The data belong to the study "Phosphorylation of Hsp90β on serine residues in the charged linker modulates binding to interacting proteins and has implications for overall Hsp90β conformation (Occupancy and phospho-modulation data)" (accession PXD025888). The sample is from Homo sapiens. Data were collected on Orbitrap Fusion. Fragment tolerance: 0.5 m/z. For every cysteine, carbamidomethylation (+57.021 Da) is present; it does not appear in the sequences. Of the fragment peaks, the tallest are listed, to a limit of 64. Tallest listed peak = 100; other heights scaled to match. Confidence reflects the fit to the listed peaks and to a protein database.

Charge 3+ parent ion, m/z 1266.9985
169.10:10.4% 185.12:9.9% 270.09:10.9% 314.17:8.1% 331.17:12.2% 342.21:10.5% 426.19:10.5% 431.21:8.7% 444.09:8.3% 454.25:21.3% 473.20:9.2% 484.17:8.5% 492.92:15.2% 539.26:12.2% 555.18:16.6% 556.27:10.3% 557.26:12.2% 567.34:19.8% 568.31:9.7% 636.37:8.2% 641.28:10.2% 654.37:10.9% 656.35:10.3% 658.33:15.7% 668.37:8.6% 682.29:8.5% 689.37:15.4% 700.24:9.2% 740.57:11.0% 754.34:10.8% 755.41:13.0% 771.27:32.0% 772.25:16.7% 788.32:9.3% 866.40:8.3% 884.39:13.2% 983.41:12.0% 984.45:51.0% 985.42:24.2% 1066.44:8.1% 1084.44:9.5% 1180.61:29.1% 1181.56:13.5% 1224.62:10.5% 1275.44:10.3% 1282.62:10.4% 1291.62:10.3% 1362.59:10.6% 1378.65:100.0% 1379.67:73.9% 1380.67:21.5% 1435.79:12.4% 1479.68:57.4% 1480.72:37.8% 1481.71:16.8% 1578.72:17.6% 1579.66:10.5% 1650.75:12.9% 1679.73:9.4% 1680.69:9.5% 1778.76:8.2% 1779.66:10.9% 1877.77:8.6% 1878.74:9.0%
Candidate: no peptide assigned
Observed mass: 3797.974 Da